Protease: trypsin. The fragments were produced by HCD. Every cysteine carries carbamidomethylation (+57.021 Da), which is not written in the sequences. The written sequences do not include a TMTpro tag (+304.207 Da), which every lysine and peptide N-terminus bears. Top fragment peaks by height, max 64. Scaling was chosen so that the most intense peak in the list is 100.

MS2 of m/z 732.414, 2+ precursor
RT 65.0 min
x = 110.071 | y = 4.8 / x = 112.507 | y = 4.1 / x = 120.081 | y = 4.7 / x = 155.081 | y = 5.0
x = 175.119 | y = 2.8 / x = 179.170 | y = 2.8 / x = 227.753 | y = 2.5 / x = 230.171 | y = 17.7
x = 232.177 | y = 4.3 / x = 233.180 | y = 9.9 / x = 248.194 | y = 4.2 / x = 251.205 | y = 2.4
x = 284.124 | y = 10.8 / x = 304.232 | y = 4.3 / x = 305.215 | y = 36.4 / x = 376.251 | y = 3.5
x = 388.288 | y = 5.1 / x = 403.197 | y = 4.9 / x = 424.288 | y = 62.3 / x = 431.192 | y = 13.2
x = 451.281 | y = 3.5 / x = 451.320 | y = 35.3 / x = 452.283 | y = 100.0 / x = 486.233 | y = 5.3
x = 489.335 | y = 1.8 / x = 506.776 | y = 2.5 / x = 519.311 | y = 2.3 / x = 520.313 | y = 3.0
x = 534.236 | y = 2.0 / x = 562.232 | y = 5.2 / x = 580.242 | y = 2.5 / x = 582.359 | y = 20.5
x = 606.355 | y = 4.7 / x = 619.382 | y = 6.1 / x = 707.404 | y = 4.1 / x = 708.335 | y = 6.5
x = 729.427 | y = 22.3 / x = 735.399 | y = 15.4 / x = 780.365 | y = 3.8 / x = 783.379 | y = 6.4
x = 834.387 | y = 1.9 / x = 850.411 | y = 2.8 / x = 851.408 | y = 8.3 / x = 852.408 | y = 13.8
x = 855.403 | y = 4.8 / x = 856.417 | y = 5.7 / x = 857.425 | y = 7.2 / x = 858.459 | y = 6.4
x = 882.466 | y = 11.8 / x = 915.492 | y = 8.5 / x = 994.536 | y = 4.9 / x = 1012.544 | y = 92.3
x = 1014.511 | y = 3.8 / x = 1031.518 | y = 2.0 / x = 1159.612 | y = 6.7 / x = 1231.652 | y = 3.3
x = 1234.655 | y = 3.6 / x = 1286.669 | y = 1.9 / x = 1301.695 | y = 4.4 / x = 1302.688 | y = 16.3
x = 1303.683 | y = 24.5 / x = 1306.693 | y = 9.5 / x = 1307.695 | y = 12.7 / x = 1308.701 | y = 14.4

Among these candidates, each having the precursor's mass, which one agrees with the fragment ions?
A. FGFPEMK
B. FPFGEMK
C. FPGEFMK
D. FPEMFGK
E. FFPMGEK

The answer is C, FPGEFMK. b and y ions that find a matching peak: 6 for A, 7 for B, 10 for C, 5 for D and 4 for E.

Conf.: very high, 99%
Fragment annotation: 120.081 [immonium F]; 155.081 [internal-PG]; 284.124 [internal-PGE]; 305.215 [cleaved tag]; 424.288 [a1+]; 431.192 [internal-PGEF]; 451.320 [y1+]; 452.283 [b1+]; 506.776 [y6++]; 562.232 [internal-PGEFM]; 582.359 [y2+]; 606.355 [b3+]; 707.404 [a4+]; 729.427 [y3+]; 735.399 [b4+]; 882.466 [b5+]; 915.492 [y5+]; 994.536 [y6-H2O+]; 1012.544 [y6+]